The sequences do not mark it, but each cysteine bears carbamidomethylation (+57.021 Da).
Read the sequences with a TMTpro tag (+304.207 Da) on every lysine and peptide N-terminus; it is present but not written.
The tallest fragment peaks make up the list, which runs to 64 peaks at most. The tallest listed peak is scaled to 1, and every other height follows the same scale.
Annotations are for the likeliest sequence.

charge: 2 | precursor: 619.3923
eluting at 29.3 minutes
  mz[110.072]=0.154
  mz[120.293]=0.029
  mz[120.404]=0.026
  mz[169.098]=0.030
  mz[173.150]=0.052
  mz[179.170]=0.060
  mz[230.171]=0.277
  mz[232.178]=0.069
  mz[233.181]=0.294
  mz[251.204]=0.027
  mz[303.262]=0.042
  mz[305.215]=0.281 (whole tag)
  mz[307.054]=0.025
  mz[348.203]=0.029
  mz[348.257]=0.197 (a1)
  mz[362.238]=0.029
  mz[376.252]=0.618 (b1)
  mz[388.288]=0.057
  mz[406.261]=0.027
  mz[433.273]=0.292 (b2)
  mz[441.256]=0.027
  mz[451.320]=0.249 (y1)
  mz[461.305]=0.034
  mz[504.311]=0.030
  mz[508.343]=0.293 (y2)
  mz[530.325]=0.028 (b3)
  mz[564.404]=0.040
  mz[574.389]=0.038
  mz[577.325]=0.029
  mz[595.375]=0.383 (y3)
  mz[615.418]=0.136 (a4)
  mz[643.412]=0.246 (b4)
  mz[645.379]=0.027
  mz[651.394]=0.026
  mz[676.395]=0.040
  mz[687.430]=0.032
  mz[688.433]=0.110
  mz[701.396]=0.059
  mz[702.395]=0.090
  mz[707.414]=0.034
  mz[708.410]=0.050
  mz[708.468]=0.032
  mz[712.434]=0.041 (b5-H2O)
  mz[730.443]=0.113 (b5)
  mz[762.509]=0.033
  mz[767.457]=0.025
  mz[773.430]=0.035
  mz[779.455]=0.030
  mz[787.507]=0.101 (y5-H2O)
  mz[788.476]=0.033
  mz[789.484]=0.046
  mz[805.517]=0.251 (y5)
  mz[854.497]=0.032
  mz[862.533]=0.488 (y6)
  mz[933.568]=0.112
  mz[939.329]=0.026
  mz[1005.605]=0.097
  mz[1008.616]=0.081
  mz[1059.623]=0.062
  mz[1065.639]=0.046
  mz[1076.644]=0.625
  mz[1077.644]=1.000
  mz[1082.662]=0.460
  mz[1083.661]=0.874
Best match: AGPLSGK (secure, 98%)
Elemental formula: C43[13C]14H98N10[15N]4O15; Calculated mass: 1236.7687 Da; Error: +1.1 ppm; Share of listed intensity explained: 40%; Bond coverage: 6 of 6; Source protein: Probable ATP-dependent RNA helicase DDX5 (DDX5, P17844); Position in protein: 26-32; Measured neutral mass: 1236.770 Da; Residues whose order the peaks leave open: none

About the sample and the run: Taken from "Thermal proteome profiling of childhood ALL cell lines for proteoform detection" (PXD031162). The sample was prepared from Homo sapiens. Conditions of this sample: material: cells; health: childhood B cell precursor acute lymphoblastic leukemia; extract: soluble protein after heat treatment; fraction: 57. The digesting enzyme was trypsin. The fragmentation method was HCD, and the measurements were made on Q Exactive HF.